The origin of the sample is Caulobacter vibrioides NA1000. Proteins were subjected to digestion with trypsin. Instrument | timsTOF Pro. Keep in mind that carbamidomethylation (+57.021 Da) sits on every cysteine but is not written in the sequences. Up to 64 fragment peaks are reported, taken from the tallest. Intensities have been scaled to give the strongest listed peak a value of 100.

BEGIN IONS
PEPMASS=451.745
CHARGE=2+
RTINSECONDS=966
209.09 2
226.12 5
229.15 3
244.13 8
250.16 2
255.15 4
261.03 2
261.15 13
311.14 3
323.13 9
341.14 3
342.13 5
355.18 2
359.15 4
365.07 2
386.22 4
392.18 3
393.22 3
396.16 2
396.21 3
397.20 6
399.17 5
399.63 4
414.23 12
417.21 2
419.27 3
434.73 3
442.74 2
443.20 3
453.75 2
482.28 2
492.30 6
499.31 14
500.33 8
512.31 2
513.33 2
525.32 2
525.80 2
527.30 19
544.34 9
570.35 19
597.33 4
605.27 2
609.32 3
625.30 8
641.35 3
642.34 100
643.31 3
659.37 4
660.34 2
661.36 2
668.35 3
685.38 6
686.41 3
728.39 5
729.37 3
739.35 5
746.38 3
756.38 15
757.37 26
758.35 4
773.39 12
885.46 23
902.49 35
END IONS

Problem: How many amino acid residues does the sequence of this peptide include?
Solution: 7 residues.

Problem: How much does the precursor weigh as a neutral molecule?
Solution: 901.475 Da; that is (m/z − 1.00728) times 2.

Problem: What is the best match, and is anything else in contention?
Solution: RAWLDNK
Certainty: near certain

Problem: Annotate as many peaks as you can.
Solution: 261.15 [y(2)], 746.38 [y(6)], 414.23 [b(3)], 527.30 [b(4)], 642.34 [b(5)], 756.38 [b(6)], 244.13 [y(2)-NH3], 359.15 [y(3)-NH3], 396.21 [b(3)-H2O], 397.20 [b(3)-NH3], 255.15 [b(4)-H2O^2], 625.30 [b(5)-NH3], 739.35 [b(6)-NH3], 386.22 [a(3)], 499.31 [a(4)], 442.74 [prec-H2O^2], 902.49 [prec]

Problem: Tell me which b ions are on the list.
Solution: b3, b4, b5 and b6.

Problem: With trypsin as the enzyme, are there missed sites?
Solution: 1 missed: after R1.

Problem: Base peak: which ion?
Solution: That peak, m/z 642.34, is b(5): the first 5 residues (RAWLD), charge 1+.

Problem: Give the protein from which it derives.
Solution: Division plane positioning ATPase MipZ (mipZ, A0A0H3CA70), residues 56 to 62.